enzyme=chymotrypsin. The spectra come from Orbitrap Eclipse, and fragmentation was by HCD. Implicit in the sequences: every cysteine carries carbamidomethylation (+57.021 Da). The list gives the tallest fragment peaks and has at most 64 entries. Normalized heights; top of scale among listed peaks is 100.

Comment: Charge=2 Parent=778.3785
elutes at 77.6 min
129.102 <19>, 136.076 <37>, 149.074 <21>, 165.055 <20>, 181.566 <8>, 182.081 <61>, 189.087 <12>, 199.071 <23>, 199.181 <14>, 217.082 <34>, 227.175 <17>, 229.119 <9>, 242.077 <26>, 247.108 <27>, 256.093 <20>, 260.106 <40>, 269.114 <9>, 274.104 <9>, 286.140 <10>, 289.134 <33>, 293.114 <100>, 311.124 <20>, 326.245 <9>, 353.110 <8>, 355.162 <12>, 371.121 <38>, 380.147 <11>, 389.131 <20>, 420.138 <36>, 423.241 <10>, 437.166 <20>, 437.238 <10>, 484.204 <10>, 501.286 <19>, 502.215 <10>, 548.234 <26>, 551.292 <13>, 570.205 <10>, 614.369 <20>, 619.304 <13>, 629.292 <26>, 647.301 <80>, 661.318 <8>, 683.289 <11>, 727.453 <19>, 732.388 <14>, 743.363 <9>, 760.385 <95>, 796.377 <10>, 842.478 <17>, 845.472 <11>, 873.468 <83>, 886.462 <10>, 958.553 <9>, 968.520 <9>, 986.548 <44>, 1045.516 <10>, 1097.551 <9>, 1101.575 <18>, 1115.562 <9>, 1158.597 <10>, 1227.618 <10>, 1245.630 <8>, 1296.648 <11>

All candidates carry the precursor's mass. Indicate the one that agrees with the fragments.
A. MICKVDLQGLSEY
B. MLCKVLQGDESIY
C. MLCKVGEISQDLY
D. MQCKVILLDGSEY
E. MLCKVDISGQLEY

MQCKVILLDGSEY, candidate D.

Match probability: 0.99
Fragment matches: {"imm Y": 136.08, "y(1)": 182.08, "int SE-CO": 189.09, "int SE-H2O": 199.07, "int IL-CO": 199.18, "int SE": 217.08, "int IL": 227.18, "int LD": 229.12, "int GSE-H2O": 256.09, "b(2)": 260.11, "int GSE": 274.10, "int LDG": 286.14, "int CK": 289.13, "y(2)-H2O": 293.11, "y(2)": 311.12, "int VIL": 326.25, "y(3)-H2O": 380.15, "int DGSE": 389.13, "b(3)": 420.14, "y(4)-H2O": 437.17, "b(7)^2+": 437.24, "int CKVI": 501.29, "b(4)": 548.23, "b(9)^2+": 551.29, "y(5)": 570.21, "a(5)": 619.30, "b(5)-H2O": 629.29, "b(5)": 647.30, "y(6)": 683.29, "a(6)": 732.39, "b(6)-NH3": 743.36, "b(6)": 760.39, "y(7)": 796.38, "a(7)": 845.47, "b(7)": 873.47, "a(8)": 958.55, "b(8)": 986.55, "b(9)": 1101.58, "b(10)": 1158.60, "b(11)-H2O": 1227.62, "b(11)": 1245.63, "y(11)": 1296.65}